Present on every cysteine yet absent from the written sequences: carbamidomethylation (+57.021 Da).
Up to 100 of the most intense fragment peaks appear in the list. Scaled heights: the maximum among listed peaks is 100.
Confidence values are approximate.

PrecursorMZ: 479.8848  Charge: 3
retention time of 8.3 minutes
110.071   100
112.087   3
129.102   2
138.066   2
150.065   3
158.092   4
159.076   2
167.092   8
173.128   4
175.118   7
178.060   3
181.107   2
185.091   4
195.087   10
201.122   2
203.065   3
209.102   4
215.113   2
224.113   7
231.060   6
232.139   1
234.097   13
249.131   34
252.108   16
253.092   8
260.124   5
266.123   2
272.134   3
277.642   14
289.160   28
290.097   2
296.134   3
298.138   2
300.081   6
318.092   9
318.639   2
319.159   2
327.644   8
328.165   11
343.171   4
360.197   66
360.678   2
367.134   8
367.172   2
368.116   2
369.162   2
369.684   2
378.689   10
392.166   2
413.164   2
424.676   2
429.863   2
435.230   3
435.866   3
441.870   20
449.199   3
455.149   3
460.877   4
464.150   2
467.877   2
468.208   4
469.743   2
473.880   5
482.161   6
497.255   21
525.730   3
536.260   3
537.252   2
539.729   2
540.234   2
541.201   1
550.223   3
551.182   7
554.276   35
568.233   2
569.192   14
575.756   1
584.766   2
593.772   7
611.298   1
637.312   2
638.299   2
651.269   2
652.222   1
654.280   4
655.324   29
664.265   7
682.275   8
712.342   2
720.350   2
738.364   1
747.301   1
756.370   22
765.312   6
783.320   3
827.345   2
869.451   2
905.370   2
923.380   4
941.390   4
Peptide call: GGHDDSLTTGHAGGR (0.99)
Modifications: none
Calculated mass: 1436.6393 Da
Error: -4.7 ppm
Matched intensity: 90%
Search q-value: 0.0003
Protein: Superoxide dismutase [Cu-Zn] (LOC116305326, A0A6P8IYQ1)
Observed mass: 1436.633 Da
Residues the ladder does not order: none
Fragment annotation: 175.12 [y1], 232.14 [y2], 289.16 [y3], 360.20 [y4], 497.26 [y5], 249.13 [y5 2+], 554.28 [y6], 277.64 [y6 2+], 655.32 [y7], 328.17 [y7 2+], 756.37 [y8], 378.69 [y8 2+], 869.45 [y9], 435.23 [y9 2+], 536.26 [y11 2+], 593.77 [y12 2+], 441.87 [y13 3+], 460.88 [y14 3+], 252.11 [b3], 367.13 [b4], 482.16 [b5], 569.19 [b6], 682.28 [b7], 783.32 [b8], 392.17 [b8 2+], 941.39 [b10], 539.73 [b11 2+], 158.09 [y1-NH3], 215.11 [y2-NH3], 272.13 [y3-NH3], 343.17 [y4-NH3], 537.25 [y6-NH3], 637.31 [y7-H2O], 638.30 [y7-NH3], 319.16 [y7-H2O 2+], 738.36 [y8-H2O], 369.68 [y8-H2O 2+], 469.74 [y10-H2O 2+], 584.77 [y12-H2O 2+], 234.10 [b3-H2O], 464.15 [b5-H2O], 551.18 [b6-H2O], 664.27 [b7-H2O], 765.31 [b8-H2O], 923.38 [b10-H2O], 224.11 [a3], 541.20 [a6], 654.28 [a7], 473.88 [parent-H2O 3+], 159.08 [internal TG], 167.09 [internal GH-CO], 173.13 [internal SL-CO], 181.11 [internal HA-CO], 195.09 [internal GH], 201.12 [internal SL], 203.07 [internal DS], 209.10 [internal HA], 231.06 [internal DD], 253.09 [internal HD], 260.12 [internal TTG], 266.12 [internal GHA], 296.13 [internal TGH], 300.08 [internal DDS-H2O], 318.09 [internal DDS], 367.17 [internal TGHA], 368.12 [internal HDD], 455.15 [internal HDDS], 110.07 [imm H], 112.09 [imm R-NH3], 540.23 [b11 2+ isotope]

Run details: The sample originates from Actinia fragacea. The protease used was trypsin. MS/MS on Q Exactive HF, fragmentation by HCD.